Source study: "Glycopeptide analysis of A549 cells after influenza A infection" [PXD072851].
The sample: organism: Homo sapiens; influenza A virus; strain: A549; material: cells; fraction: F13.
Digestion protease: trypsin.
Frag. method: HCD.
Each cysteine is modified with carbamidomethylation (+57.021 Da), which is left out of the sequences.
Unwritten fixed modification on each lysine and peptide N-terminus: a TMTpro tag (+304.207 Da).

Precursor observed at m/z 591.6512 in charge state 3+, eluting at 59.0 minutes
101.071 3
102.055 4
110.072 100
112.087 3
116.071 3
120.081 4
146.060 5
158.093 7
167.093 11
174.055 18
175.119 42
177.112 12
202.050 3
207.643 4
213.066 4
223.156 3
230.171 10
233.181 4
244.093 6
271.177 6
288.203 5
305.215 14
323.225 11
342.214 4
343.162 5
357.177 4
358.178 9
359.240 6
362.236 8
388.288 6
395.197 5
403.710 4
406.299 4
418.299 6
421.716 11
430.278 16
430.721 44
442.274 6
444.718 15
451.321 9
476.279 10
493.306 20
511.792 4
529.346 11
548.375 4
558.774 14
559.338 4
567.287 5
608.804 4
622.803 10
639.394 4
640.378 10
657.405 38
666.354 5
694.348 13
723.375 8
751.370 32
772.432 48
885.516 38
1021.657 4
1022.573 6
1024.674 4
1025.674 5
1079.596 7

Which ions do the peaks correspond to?
175.119: y1 +R
288.203: y2 +L
359.240: y3 +A
430.278: y4 +A
529.346: y5 +V
657.405: y6 +Q
772.432: y7 +D
885.516: y8 +L
1022.573: y9 +H
511.792: y9 2+
1079.596: y10 +G
362.236: b1 +G
476.279: b2 +N
694.348: b3 +W(diox)
751.370: b4 +G
444.718: b5 2+ +H
558.774: b7 2+ +LD
622.803: b8 2+ +Q
158.093: y1-NH3
271.177: y2-NH3
342.214: y3-NH3
640.378: y6-NH3
666.354: a3
723.375: a4
244.093: DQ internal
343.162: DQV internal
357.177: LDQ internal
101.071: imm(Q)
110.072: imm(H)
112.087: imm(R-NH3)
305.215: tag ion

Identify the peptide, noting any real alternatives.
GNW(diox)GHLDQVAALR
Posterior probability: 0.90

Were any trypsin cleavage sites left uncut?
None present.

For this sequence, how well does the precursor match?
The calculated value is m/z 591.6503, and the resulting error is +1.5 ppm.